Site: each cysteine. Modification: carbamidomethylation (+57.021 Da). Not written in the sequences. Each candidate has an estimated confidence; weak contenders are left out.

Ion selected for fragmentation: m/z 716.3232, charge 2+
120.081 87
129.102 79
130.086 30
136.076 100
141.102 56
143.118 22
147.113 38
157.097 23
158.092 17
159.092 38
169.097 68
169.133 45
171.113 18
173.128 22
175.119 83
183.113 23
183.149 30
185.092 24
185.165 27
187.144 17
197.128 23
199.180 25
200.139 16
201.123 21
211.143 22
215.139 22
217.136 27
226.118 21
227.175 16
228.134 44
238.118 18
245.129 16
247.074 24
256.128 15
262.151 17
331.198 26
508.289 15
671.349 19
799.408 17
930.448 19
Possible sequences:
1) MDSPAMQYFVSR, probability 99%
Modifications: none
Calculated monoisotopic mass: 1430.6323 Da
Error: -0.3 ppm
Matched intensity: 34%
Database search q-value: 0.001
Neutral mass: 1430.632 Da
Peak labels: 136.076 -> immonium Y; 120.081 -> immonium F; 175.119 -> y1; 247.074 -> b2; 671.349 -> y5; 930.448 -> y7; 238.118 -> int(SPA-18); 262.151 -> y2; 158.092 -> y1-17; 799.408 -> y6; 256.128 -> int(SPA); 508.289 -> y4

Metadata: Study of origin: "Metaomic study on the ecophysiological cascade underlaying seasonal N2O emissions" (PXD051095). Long-term metaproteomics, resolved with metagenomes, was combined with ex situ kinetic tests to study the ecophysiology of a nitrous oxide (N2O)-emitting wastewater treatment plant community across seasons. The aim was to find the environmental and operational triggers of nitrification imbalance that lead to N2O emissions. Runs are activated sludge biomass samples collected over time. Bead-beating in TEAB/NaDOC/B-PER, TCA precipitation, urea, DTT/IAA, trypsin digestion, HLB SPE; nanoLC C18 150-min gradient on Q Exactive Plus, DDA top10 HCD. The sample: organism: wastewater treatment plant microbial community; extract: total protein, tryptic peptides. Protein digestion was performed with trypsin. Mass spectrometer Q Exactive Plus, fragmentation HCD.